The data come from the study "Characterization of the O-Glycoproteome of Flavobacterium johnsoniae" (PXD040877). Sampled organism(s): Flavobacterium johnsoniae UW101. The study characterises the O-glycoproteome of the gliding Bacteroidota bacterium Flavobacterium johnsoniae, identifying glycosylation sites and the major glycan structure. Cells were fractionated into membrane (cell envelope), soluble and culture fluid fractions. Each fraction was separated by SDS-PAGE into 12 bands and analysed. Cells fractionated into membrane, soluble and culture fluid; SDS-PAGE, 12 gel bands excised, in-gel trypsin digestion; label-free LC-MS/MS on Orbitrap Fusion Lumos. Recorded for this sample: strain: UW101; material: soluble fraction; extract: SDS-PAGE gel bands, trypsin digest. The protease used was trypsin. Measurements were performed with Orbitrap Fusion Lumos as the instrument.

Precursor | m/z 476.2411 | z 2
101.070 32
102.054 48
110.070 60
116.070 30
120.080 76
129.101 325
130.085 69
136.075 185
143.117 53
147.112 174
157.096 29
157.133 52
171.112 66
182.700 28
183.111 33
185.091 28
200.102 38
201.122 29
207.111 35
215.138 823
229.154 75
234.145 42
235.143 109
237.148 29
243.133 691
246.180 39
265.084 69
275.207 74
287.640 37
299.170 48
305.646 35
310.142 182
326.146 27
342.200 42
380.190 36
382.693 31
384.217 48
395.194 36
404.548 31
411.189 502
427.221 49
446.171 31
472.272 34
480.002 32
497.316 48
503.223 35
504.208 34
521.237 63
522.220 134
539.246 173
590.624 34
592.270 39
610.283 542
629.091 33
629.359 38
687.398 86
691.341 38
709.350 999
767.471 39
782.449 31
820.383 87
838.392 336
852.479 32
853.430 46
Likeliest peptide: IEVAQTM[Dioxidation]K
Assignment confidence: 90%
Molecular formula: C39H70N10O15S
Calculated monoisotopic mass: 950.4743 Da
Backbone bonds with an ion: 7 of 7
Protein: KDPG and KHG aldolase (Fjoh_4260, A5FC01)
Residues: 7-14
Taxon: Flavobacterium johnsoniae
Measured neutral mass: 950.468 Da
Ion assignments: imm Q = 101.070 | imm E = 102.054 | y1-H2O = 129.101 | y1-NH3 = 130.085 | int. VA-CO = 143.117 | y1 = 147.112 | int. VA = 171.112 | int. AQ = 200.102 | a2 = 215.138 | b2 = 243.133 | int. TM[Dioxidation] = 265.084 | int. VAQ = 299.170 | y5^2 = 305.646 | y2 = 310.142 | b3 = 342.200 | y3 = 411.189 | y4-H2O = 521.237 | y4-NH3 = 522.220 | y4 = 539.246 | y5-H2O = 592.270 | y5 = 610.283 | y6-H2O = 691.341 | y6 = 709.350 | y7-H2O = 820.383 | y7 = 838.392